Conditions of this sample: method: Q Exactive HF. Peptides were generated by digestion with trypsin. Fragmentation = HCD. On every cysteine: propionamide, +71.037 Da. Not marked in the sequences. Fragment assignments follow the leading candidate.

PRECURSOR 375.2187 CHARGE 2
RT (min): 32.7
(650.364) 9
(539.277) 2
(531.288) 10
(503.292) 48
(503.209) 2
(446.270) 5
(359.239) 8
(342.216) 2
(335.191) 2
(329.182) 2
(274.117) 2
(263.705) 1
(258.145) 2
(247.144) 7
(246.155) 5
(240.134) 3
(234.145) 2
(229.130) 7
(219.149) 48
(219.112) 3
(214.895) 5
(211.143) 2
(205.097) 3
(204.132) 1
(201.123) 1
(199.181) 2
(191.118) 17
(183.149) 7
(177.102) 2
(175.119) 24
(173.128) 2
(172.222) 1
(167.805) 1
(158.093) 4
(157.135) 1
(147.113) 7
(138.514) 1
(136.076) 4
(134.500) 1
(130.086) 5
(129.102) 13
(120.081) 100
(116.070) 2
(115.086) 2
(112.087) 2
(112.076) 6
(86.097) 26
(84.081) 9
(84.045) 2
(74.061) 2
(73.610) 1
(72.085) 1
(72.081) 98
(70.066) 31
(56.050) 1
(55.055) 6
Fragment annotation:
Imm-V 72.081
Imm-L/I 86.097
Imm-R-NH3 112.087
Imm-F 120.081
y1-NH3+ 158.093
internal SI-CO 173.128
y1+ 175.119
internal FG-CO 177.102
internal SI 201.123
internal FG 205.097
a2+ 219.149
b2-H2O+ 229.130
internal GSI-H2O 240.134
y2+ 246.155
b2+ 247.144
internal GSI 258.145
internal GSIA 329.182
y3-NH3+ 342.216
y3+ 359.239
y4+ 446.270
y5+ 503.292
y6+ 650.364
Peptide call: VFGSIAR
Est. probability: 99%
Also possible: n/a
PTMs: none | Explained intensity: 72% | Order not shown by the fragments: none